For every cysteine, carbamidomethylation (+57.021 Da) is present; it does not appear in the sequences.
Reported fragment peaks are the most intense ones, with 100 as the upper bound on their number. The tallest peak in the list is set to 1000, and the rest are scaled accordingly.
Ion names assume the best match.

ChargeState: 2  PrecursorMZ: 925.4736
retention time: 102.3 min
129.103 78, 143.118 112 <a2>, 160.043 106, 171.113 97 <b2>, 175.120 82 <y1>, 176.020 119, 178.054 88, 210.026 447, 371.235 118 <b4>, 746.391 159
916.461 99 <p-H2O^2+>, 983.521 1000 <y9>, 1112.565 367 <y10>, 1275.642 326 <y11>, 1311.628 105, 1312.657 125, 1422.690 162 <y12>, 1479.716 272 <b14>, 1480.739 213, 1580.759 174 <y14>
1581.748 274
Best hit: GLVTGFYEPEVEASPVR [99%]
Modified residues: none; Calculated mass: 1848.9258 Da; Precursor error: +3.7 ppm; Explained intensity: 62%; Cleavages seen: 9 of 16; Neutral mass: 1848.933 Da; Order not fixed by the main ion series: G1-L2, P9-S14, P15-V16

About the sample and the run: The digestion used trypsin. Acquisition instrument: Q Exactive.